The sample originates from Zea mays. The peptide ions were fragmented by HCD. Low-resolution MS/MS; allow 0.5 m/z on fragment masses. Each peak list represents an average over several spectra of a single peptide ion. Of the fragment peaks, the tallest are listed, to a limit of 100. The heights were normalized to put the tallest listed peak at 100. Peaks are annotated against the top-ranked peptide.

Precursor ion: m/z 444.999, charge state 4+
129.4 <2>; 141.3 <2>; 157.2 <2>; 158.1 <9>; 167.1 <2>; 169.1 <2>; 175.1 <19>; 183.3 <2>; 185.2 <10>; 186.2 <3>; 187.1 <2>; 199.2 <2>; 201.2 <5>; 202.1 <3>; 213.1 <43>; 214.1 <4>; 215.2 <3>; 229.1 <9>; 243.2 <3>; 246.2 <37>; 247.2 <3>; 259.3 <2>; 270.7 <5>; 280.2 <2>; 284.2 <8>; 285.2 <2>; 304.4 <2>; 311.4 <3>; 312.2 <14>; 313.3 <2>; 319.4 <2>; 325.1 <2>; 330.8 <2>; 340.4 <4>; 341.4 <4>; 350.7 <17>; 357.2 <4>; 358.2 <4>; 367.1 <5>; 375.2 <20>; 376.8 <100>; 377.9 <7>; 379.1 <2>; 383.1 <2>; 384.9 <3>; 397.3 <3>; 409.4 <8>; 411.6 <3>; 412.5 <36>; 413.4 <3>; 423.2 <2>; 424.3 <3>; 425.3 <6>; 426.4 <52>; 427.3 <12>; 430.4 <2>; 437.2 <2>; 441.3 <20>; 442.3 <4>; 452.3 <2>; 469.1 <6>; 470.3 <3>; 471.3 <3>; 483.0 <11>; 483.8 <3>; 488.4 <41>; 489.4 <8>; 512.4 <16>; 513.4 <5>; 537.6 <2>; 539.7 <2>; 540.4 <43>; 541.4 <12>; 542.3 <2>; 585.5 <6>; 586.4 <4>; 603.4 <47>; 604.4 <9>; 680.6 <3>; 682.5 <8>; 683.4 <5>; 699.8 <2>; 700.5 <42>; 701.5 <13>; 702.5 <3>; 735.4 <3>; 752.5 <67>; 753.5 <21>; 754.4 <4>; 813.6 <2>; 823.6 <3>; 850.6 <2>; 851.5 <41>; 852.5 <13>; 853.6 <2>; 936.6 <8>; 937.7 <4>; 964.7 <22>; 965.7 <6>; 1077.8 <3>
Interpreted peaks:
| m/z | ion |
|---|---|
| 376.8 | b6 2+ |
| 752.5 | b6 |
| 426.4 | b7 2+ |
| 603.4 | y5 |
| 540.4 | b4 |
| 700.5 | y6 |
| 851.5 | b7 |
| 488.4 | y4 |
| 246.2 | y2 |
| 964.7 | b8 |
| 753.5 | b6 iso1 |
| 375.2 | y3 |
| 441.3 | b3 |
| 175.1 | y1 |
| 350.7 | y6 2+ |
| 512.4 | a4 |
| 701.5 | y6 iso1 |
| 852.5 | b7 iso1 |
| 541.4 | b4 iso1 |
| 483.0 | b8 2+ |
| 229.1 | y2-NH3 |
| 604.4 | y5 iso1 |
| 158.1 | y1-NH3 |
| 936.6 | a8 |
| 489.4 | y4 iso1 |
| 682.5 | y6-H2O |
| 965.7 | b8 iso1 |
| 357.2 | y3-H2O |
| 442.3 | b3 iso1 |
| 471.3 | y4-NH3 |
| 424.3 | b3-NH3 |
| 1077.8 | b9 |
| 735.4 | b6-NH3 |
| 813.6 | y7 |
| 157.2 | y1-H2O |
| 304.4 | b2 |
Sequences that fit:
1. RFHVPDVLLPDLEAR (confidence 99%)
Formula: C81H129N23O22 | Share of listed intensity explained: 71% | Bond coverage: 12 of 14